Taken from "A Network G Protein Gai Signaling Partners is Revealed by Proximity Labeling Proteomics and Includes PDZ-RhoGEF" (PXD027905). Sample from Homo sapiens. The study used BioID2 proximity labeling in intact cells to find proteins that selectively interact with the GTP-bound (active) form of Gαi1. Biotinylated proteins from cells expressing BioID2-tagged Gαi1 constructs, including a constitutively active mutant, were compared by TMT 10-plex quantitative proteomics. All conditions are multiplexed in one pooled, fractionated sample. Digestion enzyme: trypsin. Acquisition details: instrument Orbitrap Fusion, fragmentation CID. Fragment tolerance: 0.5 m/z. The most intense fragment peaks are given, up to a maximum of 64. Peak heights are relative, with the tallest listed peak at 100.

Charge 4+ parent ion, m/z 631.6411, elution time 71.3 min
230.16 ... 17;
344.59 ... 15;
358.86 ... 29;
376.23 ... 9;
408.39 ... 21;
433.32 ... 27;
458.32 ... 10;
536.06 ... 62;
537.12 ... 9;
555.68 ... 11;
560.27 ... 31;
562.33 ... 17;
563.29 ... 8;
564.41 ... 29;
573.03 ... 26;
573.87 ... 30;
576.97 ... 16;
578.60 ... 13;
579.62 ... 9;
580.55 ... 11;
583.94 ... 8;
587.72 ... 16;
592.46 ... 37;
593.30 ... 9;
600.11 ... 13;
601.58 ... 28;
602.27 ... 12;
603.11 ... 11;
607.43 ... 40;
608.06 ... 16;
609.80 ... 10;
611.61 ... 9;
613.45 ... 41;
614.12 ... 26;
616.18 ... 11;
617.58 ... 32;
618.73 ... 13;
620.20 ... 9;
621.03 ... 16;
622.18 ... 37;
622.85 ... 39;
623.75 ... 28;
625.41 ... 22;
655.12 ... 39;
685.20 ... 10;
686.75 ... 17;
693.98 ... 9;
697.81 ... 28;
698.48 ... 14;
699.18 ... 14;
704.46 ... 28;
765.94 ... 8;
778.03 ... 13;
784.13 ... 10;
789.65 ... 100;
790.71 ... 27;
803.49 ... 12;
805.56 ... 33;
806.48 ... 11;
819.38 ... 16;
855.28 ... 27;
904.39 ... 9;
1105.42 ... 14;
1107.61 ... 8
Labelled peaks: 358.86 (b2 2+), 376.23 (y1), 408.39 (b3 2+), 433.32 (y2), 536.06 (b9 3+), 562.33 (y3), 563.29 (y3 M+1), 573.87 (b10 3+), 576.97 (y9 2+), 607.43 (b11 3+), 655.12 (b13 3+), 686.75 (b7 2+), 698.48 (b2-H2O), 704.46 (y5), 803.49 (b9 2+), 805.56 (y6), 806.48 (y6 M+1), 819.38 (y12 2+), 855.28 (y13 2+)
Possible sequences:
1. (tmt)-K(tmt)EVAGAK(tmt)PHITAAEGK(tmt), 99%
Modifications: a TMT 6/10/11-plex tag on the N-terminus, a TMT 6/10/11-plex tag on K1, a TMT 6/10/11-plex tag on K7 and a TMT 6/10/11-plex tag on K16 | Chemical formula: C102[13C]16H199N25[15N]4O30 | Precursor error: -0.1 ppm | Protein's organism: Homo sapiens | Neutral mass: 2522.535 Da